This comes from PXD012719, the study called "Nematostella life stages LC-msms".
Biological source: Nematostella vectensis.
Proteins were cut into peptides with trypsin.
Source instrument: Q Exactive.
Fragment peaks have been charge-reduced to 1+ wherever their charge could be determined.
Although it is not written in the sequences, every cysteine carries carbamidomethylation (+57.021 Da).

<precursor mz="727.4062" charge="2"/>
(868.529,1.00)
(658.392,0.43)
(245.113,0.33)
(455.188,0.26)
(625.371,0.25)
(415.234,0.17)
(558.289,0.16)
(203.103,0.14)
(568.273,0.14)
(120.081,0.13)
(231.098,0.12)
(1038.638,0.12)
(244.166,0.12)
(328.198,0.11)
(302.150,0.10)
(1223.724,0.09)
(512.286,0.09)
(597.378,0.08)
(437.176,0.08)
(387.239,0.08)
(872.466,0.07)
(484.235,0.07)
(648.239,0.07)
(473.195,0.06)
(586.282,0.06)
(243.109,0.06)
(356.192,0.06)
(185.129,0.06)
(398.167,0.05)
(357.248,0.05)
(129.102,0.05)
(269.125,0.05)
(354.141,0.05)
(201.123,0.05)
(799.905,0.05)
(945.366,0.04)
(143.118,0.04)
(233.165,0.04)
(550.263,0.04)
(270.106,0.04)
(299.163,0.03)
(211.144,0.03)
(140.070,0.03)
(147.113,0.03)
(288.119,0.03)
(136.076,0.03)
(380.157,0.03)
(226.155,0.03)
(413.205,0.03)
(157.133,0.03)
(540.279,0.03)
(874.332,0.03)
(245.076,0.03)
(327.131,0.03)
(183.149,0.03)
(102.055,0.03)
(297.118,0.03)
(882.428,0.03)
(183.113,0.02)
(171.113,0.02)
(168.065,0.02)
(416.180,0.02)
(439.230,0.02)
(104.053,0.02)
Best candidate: TEGGAGIPLPGFLPK [99%]
PTMs: none | Formula: C68H108N16O19 | Theoretical neutral mass: 1452.7977 Da | Precursor error: +0.1 ppm | Intensity explained: 70% | Backbone bonds with an ion: 9 of 14 | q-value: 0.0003 | Protein match: Dolichyl-diphosphooligosaccharide--protein glycosyltransferase subunit STT3A (NEMVEDRAFT_v1g180767, A7RQD2) | Species: Nematostella vectensis | Residues the ladder does not order: T1-E2, G4-A5, P8-L9, P10-F12
Explained peaks:
(868.529,1.00) [y8]
(658.392,0.43) [y6]
(245.113,0.33) [none]
(455.188,0.26) [b6-H2O]
(625.371,0.25) [PLPGFL internal]
(415.234,0.17) [LPGF internal]
(558.289,0.16) [a7]
(203.103,0.14) [a2]
(568.273,0.14) [b7-H2O]
(120.081,0.13) [imm F]
(231.098,0.12) [b2]
(1038.638,0.12) [y10]
(244.166,0.12) [y2]
(328.198,0.11) [none]
(302.150,0.10) [PGF internal]
(1223.724,0.09) [y13]
(512.286,0.09) [PLPGF internal]
(597.378,0.08) [none]
(437.176,0.08) [none]
(387.239,0.08) [none]
(872.466,0.07) [none]
(484.235,0.07) [none]
(648.239,0.07) [none]
(473.195,0.06) [b6]
(586.282,0.06) [b7]
(243.109,0.06) [GGAG internal]
(356.192,0.06) [none]
(185.129,0.06) [none]
(398.167,0.05) [b5-H2O]
(357.248,0.05) [y3]
(129.102,0.05) [y1-H2O]
(269.125,0.05) [none]
(354.141,0.05) [none]
(201.123,0.05) [none]
(799.905,0.05) [none]
(945.366,0.04) [none]
(143.118,0.04) [GI-CO internal]
(233.165,0.04) [none]
(550.263,0.04) [none]
(270.106,0.04) [b3-H2O]
(299.163,0.03) [none]
(211.144,0.03) [IP internal]
(140.070,0.03) [none]
(147.113,0.03) [y1]
(288.119,0.03) [b3]
(136.076,0.03) [none]
(380.157,0.03) [none]
(226.155,0.03) [y2-H2O]
(413.205,0.03) [none]
(157.133,0.03) [none]
(540.279,0.03) [none]
(874.332,0.03) [none]
(245.076,0.03) [none]
(327.131,0.03) [b4-H2O]
(183.149,0.03) [IP-CO internal]
(102.055,0.03) [imm E]
(297.118,0.03) [none]
(882.428,0.03) [none]
(183.113,0.02) [none]
(171.113,0.02) [GI internal]
(168.065,0.02) [none]
(416.180,0.02) [b5]
(439.230,0.02) [none]
(104.053,0.02) [none]